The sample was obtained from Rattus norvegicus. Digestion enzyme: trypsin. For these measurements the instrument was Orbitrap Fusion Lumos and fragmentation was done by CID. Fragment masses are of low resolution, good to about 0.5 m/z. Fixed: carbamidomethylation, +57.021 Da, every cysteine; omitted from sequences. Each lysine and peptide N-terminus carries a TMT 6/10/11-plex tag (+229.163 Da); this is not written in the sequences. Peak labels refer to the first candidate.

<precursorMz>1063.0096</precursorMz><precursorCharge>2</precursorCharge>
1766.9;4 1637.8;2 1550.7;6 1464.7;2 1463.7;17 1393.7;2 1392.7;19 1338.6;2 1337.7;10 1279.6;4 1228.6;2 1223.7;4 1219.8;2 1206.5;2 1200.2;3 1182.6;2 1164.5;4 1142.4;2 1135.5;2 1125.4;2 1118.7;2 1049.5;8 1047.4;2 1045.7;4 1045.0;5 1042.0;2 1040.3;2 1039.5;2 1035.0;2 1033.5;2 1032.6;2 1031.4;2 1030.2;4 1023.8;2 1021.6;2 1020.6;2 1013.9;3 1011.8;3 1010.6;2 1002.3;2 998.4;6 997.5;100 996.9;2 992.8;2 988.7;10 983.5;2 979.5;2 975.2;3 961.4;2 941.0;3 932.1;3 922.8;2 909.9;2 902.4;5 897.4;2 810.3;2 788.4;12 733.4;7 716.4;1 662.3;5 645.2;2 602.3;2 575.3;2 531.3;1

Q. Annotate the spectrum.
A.
662.3: y6
733.4: y7
961.4: y9
1223.7: y11
1337.7: y12
788.4: b5
902.4: b6
1049.5: b7
1164.5: b8
1279.6: b9
1392.7: b10
1463.7: b11
1637.8: b13
1338.6: y12 isotope
1393.7: b10 isotope
1464.7: b11 isotope

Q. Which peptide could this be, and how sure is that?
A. ETDNVNFDDIASSENLL
Conf.: 99%

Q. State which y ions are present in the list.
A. y6, y7, y9, y11 and y12.

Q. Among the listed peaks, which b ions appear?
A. b5, b6, b7, b8, b9, b10, b11 and b13.